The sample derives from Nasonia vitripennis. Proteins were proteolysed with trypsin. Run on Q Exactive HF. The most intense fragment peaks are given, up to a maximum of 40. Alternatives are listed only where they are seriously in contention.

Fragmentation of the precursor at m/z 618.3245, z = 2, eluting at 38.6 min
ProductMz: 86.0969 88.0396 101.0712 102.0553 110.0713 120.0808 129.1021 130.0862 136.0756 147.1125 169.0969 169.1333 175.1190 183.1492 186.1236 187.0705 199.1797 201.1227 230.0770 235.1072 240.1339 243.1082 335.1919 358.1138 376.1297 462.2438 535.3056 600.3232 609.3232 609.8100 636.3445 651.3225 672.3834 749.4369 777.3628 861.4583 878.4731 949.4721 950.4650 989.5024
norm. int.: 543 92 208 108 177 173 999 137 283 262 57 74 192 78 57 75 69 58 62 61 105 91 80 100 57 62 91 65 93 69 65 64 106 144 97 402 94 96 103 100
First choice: KGTPWEGGLYK (90%)
Modified residues: none; Elemental formula: C58H86N14O16; Calculated mass: 1234.6346 Da; Error: -0.1 ppm; Matched intensity: 46%; Cleavages seen: 3 of 10; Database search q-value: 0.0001; Observed mass: 1234.634 Da; Order not fixed by the main ion series: K1-G2, P4-Y10
Identified fragments:
mz,ion
86.0969,immonium L/I
102.0553,immonium E
129.1021,y1-H2O
130.0862,y1-NH3
136.0756,immonium Y
147.1125,y1
169.0969,b2-NH3
186.1236,b2
609.3232,parent-H2O++
609.8100,parent-NH3++
949.4721,y8